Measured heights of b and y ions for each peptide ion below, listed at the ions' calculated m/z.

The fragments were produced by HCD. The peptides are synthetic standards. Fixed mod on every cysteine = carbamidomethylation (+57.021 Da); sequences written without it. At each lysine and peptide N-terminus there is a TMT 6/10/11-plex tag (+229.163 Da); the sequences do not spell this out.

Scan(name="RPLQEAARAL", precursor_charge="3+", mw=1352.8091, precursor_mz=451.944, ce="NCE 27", data=[(132.102,36,"y1"),(193.639,17,"b1 2+"),(203.139,27,"y2"),(298.708,11,"b3 2+"),(362.737,16,"b4 2+"),(386.271,10,"b1"),(427.258,56,"b5 2+"),(430.277,39,"y4"),(462.777,49,"b6 2+"),(498.295,43,"b7 2+"),(501.314,100,"y5"),(596.408,13,"b3"),(630.357,90,"y6"),(758.416,27,"y7")])

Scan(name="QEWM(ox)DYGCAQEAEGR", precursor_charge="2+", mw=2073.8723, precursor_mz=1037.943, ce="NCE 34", data=[(175.119,24,"y1"),(232.140,71,"y2"),(358.229,82,"b1"),(361.183,12,"y3"),(432.220,47,"y4"),(487.271,100,"b2"),(561.263,12,"y5"),(673.351,41,"b3"),(689.321,12,"y6"),(760.358,12,"y7"),(820.386,6,"b4"),(920.389,12,"y8"),(935.413,29,"b5"),(977.411,24,"y9"),(1098.476,6,"b6"),(1140.474,88,"y10"),(1255.501,12,"y11")])

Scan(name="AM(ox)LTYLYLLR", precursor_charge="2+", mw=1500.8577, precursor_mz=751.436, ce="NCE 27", data=[(175.119,100,"y1"),(288.203,8,"y2"),(301.207,51,"b1"),(401.287,8,"y3"),(448.243,15,"b2"),(561.327,10,"b3"),(564.350,6,"y4"),(662.374,11,"b4"),(825.438,13,"b5"),(840.498,15,"y6"),(938.522,18,"b6"),(941.545,13,"y7"),(1054.630,17,"y8"),(1101.585,18,"b7"),(1201.665,15,"y9"),(1214.669,19,"b8"),(1327.753,17,"b9")])

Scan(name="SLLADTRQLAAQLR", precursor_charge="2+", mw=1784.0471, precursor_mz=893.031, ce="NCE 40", data=[(175.119,94,"y1"),(288.203,11,"y2"),(317.202,58,"b1"),(416.262,7,"y3"),(430.286,55,"b2"),(487.299,11,"y4"),(493.795,5,"b7 2+"),(528.817,100,"y9 2+"),(543.370,48,"b3"),(558.336,14,"y5"),(586.331,5,"y10 2+"),(614.407,26,"b4"),(649.885,7,"b10 2+"),(671.420,20,"y6"),(685.404,5,"b11 2+"),(729.434,89,"b5"),(734.933,7,"y13 2+"),(749.433,22,"b12 2+"),(799.478,27,"y7"),(805.975,9,"b13 2+"),(830.482,7,"b6"),(986.583,5,"b7"),(1056.627,29,"y9"),(1497.859,5,"b12")])

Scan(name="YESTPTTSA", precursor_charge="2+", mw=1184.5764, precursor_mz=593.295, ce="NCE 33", data=[(177.087,28,"y2"),(278.135,11,"y3"),(393.234,2,"b1"),(476.235,11,"y5"),(522.276,8,"b2"),(609.308,14,"b3"),(710.356,100,"b4"),(908.456,29,"b6"),(1009.504,9,"b7")])

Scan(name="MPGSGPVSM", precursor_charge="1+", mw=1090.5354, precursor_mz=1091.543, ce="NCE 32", data=[(237.090,3,"y2"),(361.211,66,"b1"),(433.212,9,"y4"),(458.263,6,"b2"),(490.233,5,"y5"),(515.285,11,"b3"),(577.265,2,"y6"),(602.317,24,"b4"),(634.286,3,"y7"),(659.338,22,"b5"),(731.339,100,"y8"),(756.391,2,"b6"),(855.460,17,"b7"),(942.492,14,"b8")])